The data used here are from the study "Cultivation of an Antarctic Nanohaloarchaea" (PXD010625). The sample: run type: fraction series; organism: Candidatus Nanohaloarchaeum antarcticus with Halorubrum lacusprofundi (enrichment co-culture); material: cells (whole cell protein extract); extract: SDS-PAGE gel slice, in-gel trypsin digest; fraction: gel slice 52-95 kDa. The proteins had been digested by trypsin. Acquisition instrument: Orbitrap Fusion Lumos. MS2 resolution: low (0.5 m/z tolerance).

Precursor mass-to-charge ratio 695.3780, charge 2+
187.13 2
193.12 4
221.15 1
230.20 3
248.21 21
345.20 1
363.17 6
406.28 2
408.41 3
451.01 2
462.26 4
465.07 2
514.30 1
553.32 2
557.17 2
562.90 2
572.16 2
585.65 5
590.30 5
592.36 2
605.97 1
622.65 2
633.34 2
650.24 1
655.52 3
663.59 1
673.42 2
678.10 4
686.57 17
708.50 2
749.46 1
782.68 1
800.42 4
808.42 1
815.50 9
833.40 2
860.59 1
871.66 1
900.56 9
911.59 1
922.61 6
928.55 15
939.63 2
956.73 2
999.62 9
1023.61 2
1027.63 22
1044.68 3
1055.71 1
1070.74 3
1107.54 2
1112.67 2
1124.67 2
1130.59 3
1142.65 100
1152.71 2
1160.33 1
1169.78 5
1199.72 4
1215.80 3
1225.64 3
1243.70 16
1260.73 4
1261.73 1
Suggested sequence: GYGGVRPQIVDTK (confidence 0.99)
Modifications: none
Elemental formula: C61H100N18O19
Calculated monoisotopic mass: 1388.7412 Da
Share of listed intensity explained: 75%
Bonds covered: 8 of 12
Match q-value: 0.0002
Observed mass: 1388.741 Da
Fragment ions: 193.12 = a2, 230.20 = y2-H2O, 248.21 = y2, 363.17 = y3, 408.41 = b8++, 462.26 = y4, 590.30 = b6, 686.57 = precursor-H2O++, 800.42 = y7, 815.50 = b8, 900.56 = a9, 928.55 = b9, 999.62 = a10, 1027.63 = b10, 1112.67 = y10, 1124.67 = b11-H2O, 1142.65 = b11, 1152.71 = y11-NH3, 1169.78 = y11, 1225.64 = b12-H2O, 1243.70 = b12